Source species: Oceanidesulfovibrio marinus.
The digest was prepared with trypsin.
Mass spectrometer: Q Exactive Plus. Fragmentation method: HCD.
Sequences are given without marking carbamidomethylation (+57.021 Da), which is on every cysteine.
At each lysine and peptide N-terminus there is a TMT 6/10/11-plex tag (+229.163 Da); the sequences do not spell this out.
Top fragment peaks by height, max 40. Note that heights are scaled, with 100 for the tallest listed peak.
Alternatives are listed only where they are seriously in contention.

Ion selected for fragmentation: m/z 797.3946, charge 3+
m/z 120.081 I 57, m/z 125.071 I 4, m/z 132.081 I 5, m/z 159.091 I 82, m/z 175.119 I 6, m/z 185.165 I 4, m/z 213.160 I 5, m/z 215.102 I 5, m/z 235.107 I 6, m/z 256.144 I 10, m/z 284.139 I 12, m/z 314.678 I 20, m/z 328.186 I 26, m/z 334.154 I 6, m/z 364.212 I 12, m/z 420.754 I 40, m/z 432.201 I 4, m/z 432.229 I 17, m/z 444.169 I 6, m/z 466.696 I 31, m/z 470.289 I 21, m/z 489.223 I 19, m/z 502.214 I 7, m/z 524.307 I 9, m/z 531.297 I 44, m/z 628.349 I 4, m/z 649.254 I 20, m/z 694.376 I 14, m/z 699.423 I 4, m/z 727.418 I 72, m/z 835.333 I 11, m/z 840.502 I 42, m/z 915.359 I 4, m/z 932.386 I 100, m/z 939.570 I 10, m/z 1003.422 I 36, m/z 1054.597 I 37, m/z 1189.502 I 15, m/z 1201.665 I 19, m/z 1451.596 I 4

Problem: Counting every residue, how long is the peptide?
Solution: The peptide has 18 residues.

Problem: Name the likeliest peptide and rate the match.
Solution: SDVPVLVDFWAPWCGPCR - high

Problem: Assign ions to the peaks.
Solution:
m/z 120.081: imm F
m/z 159.091: imm W
m/z 175.119: y1
m/z 185.165: VL-CO internal
m/z 213.160: VL internal
m/z 215.102: DV internal
m/z 256.144: PW-CO internal
m/z 284.139: PW internal
m/z 328.186: LVD internal
m/z 334.154: FW internal
m/z 432.201: y3
m/z 432.229: b2
m/z 444.169: PWC internal
m/z 466.696: y7++
m/z 489.223: y4
m/z 502.214: y8++
m/z 524.307: PVLVD internal
m/z 531.297: b3
m/z 628.349: b4
m/z 649.254: y5
m/z 699.423: a5
m/z 727.418: b5
m/z 835.333: y6
m/z 840.502: b6
m/z 915.359: y7-NH3
m/z 932.386: y7
m/z 939.570: b7
m/z 1003.422: y8
m/z 1054.597: b8
m/z 1189.502: y9
m/z 1201.665: b9
m/z 1451.596: y11

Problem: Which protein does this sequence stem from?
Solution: Thioredoxin (trxA, A0A6P1ZII2), residues 17 to 34.

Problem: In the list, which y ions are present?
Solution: y1, y3, y4, y5, y6, y7, y8, y9 and y11.

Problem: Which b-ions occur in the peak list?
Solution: b2, b3, b4, b5, b6, b7, b8 and b9.